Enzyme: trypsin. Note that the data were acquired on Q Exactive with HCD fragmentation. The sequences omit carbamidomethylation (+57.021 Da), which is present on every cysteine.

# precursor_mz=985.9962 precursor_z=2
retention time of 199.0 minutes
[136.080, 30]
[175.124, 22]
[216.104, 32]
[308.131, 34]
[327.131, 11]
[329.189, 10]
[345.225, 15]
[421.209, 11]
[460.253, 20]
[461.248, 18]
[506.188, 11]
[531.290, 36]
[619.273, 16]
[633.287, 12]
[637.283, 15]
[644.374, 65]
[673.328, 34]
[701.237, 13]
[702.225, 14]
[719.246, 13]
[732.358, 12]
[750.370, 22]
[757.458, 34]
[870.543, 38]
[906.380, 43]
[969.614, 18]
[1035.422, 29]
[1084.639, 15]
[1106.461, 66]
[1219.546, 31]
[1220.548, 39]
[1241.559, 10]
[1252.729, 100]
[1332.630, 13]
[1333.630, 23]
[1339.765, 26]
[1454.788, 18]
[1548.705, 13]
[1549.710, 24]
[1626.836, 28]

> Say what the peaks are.
1252.729  y12
644.374  y6
870.543  y8
531.290  y5
757.458  y7
1626.836  y16
1339.765  y13
460.253  y4
969.614  y9
1454.788  y14
1084.639  y10
345.225  y3
702.225  b7-NH3
701.237  b7-H2O
719.246  b7
327.131  b3-H2O

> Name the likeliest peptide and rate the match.
NTEGDDSPADVLILADVAR - fairly high

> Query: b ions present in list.
b7.